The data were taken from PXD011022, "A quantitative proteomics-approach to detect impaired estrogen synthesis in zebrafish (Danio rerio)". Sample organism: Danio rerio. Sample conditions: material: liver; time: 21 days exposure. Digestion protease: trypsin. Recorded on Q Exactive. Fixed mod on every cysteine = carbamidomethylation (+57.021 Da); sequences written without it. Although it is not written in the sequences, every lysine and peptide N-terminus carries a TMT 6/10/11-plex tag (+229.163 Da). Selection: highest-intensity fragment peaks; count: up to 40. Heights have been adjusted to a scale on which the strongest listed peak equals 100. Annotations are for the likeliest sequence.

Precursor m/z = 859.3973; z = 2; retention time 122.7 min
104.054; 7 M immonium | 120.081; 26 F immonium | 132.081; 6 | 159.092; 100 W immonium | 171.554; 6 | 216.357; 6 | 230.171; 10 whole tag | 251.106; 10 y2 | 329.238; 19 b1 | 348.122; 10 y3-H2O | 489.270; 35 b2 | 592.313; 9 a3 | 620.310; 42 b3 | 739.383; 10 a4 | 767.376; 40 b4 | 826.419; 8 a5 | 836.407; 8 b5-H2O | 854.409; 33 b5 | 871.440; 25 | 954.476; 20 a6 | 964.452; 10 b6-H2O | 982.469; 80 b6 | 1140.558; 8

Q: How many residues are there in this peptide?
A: 12 residues in total.

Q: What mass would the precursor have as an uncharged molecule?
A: It comes to 1716.780 Da, via (m/z − 1.00728) × 2.

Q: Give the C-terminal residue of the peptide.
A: Methionine [M].

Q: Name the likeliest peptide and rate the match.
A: VCMFSQWIADTM
Est. probability: 0.99

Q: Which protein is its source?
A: Serine protease 59, tandem duplicate 2 isoform X1 (prss59.2, A0AC58HF42), residues 242 to 253 (not unique: other genes encoding it, 1).